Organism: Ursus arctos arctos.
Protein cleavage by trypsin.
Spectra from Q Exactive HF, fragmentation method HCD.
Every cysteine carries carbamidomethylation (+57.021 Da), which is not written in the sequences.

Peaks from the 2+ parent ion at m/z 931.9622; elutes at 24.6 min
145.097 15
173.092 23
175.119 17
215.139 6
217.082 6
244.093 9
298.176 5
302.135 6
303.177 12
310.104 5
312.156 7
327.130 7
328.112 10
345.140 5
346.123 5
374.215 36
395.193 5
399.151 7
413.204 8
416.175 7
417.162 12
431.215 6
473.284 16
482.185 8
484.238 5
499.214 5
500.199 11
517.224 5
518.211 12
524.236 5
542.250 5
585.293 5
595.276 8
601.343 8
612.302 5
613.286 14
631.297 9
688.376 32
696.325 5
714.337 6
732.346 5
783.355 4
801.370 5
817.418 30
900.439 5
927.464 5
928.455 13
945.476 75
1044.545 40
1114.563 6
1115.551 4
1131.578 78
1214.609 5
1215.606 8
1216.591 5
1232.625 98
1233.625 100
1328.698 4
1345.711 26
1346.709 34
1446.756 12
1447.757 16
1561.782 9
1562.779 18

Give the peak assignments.
a2 (145.097), b2 (173.092), y1 (175.119), internal-TL (215.139), internal-DT (217.082), b3 (302.135), y2 (303.177), internal-QES-H2O (327.130), internal-Q(deam)DT-H2O (328.112), internal-QES (345.140), internal-Q(deam)DT (346.123), y3 (374.215), b4-H2O (399.151), b4 (417.162), internal-DTLT (431.215), y4 (473.284), b5-H2O (500.199), b5 (518.211), y5 (601.343), b6-H2O (613.286), b6 (631.297), y6 (688.376), b7-H2O (714.337), b7 (732.346), b8-H2O (801.370), y7 (817.418), b9-H2O (900.439), y8-H2O (927.464), y8-NH3 (928.455), y8 (945.476), y9 (1044.545), y10 (1131.578), y11-H2O (1214.609), y11-NH3 (1215.606), y11 (1232.625), y11 M+1 (1233.625), y12 (1345.711), y12 M+1 (1346.709), y13 (1446.756), y13 M+1 (1447.757), y14 (1561.782)

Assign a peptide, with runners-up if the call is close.
- TAQ(deam)DTLTSVQESQVAQR, confident, 99%

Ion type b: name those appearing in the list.
b2, b3, b4, b5, b6 and b7.

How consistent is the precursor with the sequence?
Taking 931.9582 as the calculated m/z, the error equals +4.3 ppm.

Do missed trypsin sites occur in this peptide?
No, none.